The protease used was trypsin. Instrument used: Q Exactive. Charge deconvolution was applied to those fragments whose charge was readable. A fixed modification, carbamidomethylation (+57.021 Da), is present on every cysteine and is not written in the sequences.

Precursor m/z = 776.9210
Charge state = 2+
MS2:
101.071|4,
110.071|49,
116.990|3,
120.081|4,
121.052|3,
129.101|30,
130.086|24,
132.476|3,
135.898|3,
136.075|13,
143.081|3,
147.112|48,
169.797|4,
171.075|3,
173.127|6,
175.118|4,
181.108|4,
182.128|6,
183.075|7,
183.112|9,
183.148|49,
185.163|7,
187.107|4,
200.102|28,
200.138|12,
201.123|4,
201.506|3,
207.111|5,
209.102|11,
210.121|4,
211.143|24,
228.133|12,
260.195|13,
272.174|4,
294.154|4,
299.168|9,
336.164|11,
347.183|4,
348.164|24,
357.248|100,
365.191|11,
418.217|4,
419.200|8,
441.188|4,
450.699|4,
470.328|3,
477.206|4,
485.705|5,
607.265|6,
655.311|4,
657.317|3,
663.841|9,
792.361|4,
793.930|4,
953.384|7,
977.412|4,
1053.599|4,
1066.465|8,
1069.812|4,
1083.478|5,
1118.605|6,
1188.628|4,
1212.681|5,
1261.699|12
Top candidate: QVHAMGGM(ox)AALIPIK (0.65); QVHAM(ox)GGMAALIPIK (0.25)
Source protein: Malate synthase (DASC09_033180, A0AAV5QMI8); Residues: 331-345
What each peak is (best match): {"147.112": "y1 +K", "260.195": "y2 +I", "357.248": "y3 +P", "470.328": "y4 +I", "228.133": "b2 +QV", "365.191": "b3 +H", "129.101": "y1-H2O", "130.086": "y1-NH3", "1053.599": "y11-CH4SO", "1261.699": "y13-CH4SO", "210.121": "b2-H2O", "347.183": "b3-H2O", "348.164": "b3-NH3", "418.217": "b4-H2O", "419.200": "b4-NH3", "607.265": "b6-NH3", "441.188": "b9-H2O++", "953.384": "b10-NH3", "1066.465": "b11-NH3", "101.071": "a1", "200.138": "a2", "143.081": "int(AA)", "181.108": "int(HA-CO)", "183.148": "int(IP-CO)", "209.102": "int(HA)", "211.143": "int(IP)", "110.071": "immonium H"}